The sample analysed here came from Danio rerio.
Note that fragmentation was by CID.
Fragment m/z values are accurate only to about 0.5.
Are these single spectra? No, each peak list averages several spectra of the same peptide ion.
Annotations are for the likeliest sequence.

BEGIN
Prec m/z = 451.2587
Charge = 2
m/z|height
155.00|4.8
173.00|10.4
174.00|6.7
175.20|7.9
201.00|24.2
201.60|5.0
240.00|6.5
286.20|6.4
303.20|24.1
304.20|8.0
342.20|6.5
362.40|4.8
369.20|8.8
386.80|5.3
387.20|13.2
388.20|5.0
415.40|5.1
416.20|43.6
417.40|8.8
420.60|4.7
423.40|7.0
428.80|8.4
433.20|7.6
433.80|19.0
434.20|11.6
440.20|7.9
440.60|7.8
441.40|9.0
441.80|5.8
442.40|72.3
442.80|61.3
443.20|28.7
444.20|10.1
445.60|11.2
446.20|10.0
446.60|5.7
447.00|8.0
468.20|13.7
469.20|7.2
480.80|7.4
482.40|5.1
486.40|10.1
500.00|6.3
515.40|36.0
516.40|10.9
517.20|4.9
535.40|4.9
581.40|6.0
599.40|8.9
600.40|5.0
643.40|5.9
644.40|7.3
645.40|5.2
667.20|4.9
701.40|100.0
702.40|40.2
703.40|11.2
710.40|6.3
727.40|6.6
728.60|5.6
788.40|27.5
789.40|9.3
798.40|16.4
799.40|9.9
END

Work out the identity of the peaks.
{"175.20": "y1 +R", "303.20": "y2 +Q", "416.20": "y3 +L", "515.40": "y4 +V", "644.40": "y5 +E", "701.40": "y6 +G", "788.40": "y7 +S", "201.00": "b2 +LS", "387.20": "b4 +GE", "486.40": "b5 +V", "599.40": "b6 +L", "727.40": "b7 +Q", "286.20": "y2-NH3", "369.20": "b4-H2O", "468.20": "b5-H2O", "581.40": "b6-H2O", "710.40": "b7-NH3", "442.40": "precursor-H2O^2+", "417.40": "y3 isotope", "516.40": "y4 isotope", "702.40": "y6 isotope", "789.40": "y7 isotope"}

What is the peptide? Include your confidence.
LSGEVLQR [very high, 99%]

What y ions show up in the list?
y1, y2, y3, y4, y5, y6 and y7.

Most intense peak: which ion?
m/z: 701.40 | Ion: y6 | Description: the last 6 residues (GEVLQR), charge 1+